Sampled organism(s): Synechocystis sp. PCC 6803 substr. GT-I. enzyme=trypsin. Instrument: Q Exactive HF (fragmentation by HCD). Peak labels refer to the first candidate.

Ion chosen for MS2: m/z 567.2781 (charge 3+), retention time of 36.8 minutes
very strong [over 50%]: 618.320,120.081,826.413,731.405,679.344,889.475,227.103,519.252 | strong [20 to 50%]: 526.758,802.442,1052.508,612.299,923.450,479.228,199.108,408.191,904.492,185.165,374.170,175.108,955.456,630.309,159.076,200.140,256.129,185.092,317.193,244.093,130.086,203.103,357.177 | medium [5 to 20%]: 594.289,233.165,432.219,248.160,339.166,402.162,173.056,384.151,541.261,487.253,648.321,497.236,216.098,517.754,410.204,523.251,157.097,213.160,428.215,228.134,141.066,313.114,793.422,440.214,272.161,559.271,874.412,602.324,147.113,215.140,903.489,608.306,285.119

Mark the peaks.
{"147.113": "y1", "248.160": "y2", "408.191": "y3", "479.228": "y4", "679.344": "y6", "826.413": "y7", "955.456": "y8", "1052.508": "y9", "526.758": "y9^2", "203.103": "b2", "648.321": "b7", "874.412": "b9", "130.086": "y1-NH3", "517.754": "y9-H2O^2", "185.092": "b2-H2O", "256.129": "b3-H2O", "357.177": "b4-H2O", "559.271": "b6-H2O", "630.309": "b7-H2O", "175.108": "a2", "272.161": "int ISA", "374.170": "int PEF", "487.253": "int PEFI", "120.081": "immonium F"}

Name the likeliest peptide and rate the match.
TTATTTAPEFISAC[Carbamidomethyl]TK, 0.99